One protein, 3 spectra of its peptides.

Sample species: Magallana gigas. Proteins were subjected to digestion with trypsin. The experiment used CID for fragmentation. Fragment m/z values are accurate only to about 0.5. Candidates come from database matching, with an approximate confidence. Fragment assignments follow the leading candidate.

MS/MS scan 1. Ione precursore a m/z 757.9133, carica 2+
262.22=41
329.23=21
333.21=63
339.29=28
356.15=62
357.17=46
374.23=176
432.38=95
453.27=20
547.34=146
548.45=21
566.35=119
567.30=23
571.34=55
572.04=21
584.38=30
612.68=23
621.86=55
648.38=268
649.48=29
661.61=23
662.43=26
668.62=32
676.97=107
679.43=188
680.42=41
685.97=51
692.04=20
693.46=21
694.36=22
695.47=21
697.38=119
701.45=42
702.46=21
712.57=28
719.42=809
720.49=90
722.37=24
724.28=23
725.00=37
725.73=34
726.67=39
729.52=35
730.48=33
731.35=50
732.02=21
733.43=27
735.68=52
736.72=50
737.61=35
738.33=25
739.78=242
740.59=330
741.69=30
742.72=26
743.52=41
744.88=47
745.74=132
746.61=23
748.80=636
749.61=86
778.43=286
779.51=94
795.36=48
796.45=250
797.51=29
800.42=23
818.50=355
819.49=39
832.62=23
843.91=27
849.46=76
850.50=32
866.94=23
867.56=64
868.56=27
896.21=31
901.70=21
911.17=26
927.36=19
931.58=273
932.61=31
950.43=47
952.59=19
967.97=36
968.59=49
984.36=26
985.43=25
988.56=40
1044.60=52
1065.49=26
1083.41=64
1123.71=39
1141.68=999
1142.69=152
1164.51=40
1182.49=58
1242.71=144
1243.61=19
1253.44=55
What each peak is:
y2 262.22
y3 333.21
y4 432.38
y5 547.34
y6 648.38
y7 719.42
y8 818.50
y9 931.58
y10 1044.60
y11 1141.68
y12 1242.71
b4 374.23
b6 584.38
b7 697.38
b8 796.45
b9 867.56
b10 968.59
y7-H2O 701.45
y11-H2O 1123.71
y13-H2O^2+ 676.97
b4-H2O 356.15
b5-H2O 453.27
b6-H2O 566.35
b7-H2O 679.43
b8-H2O 778.43
b9-H2O 849.46
parent-H2O^2+ 748.80
y5 isotope 548.45
y6 isotope 649.48
y7 isotope 720.49
b8 isotope 797.51
y8 isotope 819.49
b9 isotope 868.56
y9 isotope 932.61
y11 isotope 1142.69
y12 isotope 1243.61
Ranking:
* SGQTPILVATDVASR: 99%

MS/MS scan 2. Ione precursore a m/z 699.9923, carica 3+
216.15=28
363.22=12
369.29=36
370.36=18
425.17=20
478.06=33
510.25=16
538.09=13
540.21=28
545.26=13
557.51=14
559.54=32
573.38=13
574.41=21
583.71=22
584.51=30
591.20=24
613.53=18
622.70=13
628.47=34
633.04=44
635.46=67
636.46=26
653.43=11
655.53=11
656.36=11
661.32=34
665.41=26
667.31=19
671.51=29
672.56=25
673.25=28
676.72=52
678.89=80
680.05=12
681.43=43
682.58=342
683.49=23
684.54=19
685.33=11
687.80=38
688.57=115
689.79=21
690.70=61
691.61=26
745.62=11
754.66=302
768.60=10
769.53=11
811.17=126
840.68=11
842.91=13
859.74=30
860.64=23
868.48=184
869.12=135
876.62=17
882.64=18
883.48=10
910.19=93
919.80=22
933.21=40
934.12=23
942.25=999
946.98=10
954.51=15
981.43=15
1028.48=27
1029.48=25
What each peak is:
y5 574.41
y9^2+ 559.54
y10^2+ 633.04
y12^2+ 754.66
y13^2+ 811.17
y14^2+ 868.48
y15^2+ 942.25
b2 216.15
b5 591.20
Ranking:
* SQM[Oxidation]DIDQFYNEHQVTVK: 99%

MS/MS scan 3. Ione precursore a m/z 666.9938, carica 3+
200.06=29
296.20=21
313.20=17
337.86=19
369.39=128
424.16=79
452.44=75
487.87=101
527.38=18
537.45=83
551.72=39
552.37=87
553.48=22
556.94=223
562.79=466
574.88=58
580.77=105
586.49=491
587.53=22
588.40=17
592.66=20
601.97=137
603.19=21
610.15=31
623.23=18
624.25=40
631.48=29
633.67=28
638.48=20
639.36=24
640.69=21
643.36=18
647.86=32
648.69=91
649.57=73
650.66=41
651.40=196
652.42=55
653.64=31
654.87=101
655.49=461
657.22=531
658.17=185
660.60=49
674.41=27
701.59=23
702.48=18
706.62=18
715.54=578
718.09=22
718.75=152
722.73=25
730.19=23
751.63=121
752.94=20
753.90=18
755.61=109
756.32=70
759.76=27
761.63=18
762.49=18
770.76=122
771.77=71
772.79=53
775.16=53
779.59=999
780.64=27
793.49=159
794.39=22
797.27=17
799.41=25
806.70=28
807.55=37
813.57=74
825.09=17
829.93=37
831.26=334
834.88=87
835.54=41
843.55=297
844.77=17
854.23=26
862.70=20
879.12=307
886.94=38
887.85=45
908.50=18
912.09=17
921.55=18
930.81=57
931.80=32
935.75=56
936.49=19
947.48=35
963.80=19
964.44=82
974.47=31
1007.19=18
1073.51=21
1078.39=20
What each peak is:
y6 674.41
y9 974.47
y9^2+ 487.87
y10 1073.51
y10^2+ 537.45
y11^2+ 601.97
y13^2+ 715.54
y14^2+ 779.59
y15^2+ 843.55
y15^3+ 562.79
y16^2+ 879.12
y16^3+ 586.49
b3-H2O 296.20
b5-H2O 552.37
b6-H2O 651.40
y15-NH3^2+ or y15-H2O^2+ 834.88
b5-H2O isotope 553.48
Ranking:
* ELAQQVQEVANDFGHASR: 99%

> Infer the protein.
RNA helicase (CGI_10014473, K1QT21).

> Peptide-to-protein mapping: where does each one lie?
SQMDIDQFYNEHQVTVK (102-118), ELAQQVQEVANDFGHASR (211-228), SGQTPILVATDVASR (422-436).

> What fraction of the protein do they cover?
50 of 677 residues (7%).